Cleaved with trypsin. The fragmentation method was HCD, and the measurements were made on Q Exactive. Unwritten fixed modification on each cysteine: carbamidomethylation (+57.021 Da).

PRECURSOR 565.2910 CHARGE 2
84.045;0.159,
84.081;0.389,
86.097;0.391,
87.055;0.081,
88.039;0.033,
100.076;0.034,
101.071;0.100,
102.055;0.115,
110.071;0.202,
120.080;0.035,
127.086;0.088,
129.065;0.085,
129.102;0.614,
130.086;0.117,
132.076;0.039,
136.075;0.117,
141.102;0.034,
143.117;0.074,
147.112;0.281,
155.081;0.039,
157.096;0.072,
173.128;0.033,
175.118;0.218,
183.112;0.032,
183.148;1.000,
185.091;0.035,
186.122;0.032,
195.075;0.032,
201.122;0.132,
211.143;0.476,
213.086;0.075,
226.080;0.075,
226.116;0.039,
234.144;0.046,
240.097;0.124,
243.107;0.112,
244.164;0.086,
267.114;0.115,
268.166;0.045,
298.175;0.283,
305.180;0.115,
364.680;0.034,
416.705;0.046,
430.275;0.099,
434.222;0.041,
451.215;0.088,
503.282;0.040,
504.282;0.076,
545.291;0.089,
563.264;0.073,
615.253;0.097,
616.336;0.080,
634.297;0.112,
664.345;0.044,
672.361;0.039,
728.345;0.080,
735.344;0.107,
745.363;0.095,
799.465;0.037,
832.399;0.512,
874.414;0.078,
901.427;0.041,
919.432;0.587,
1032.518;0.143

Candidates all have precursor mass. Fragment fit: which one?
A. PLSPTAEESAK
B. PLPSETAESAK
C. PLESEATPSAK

(A)
b and y ion matches: 12 for A, 7 for B and 7 for C.

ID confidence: very strong, 99%
Labelled peaks: 147.11 (y1), 305.18 (y3), 434.22 (y4), 563.26 (y5), 634.30 (y6), 735.34 (y7), 832.40 (y8), 416.71 (y8²⁺), 919.43 (y9), 1032.52 (y10), 211.14 (b2), 298.18 (b3), 129.10 (y1-H2O), 130.09 (y1-NH3), 201.12 (y2-NH3), 901.43 (y9-H2O), 451.22 (y9-H2O²⁺), 183.15 (a2), 157.10 (int. SP-CO), 185.09 (int. SP), 84.05 (imm(E-H2O)), 84.08 (imm(K-NH3)), 86.10 (imm(L/I)), 102.06 (imm(E))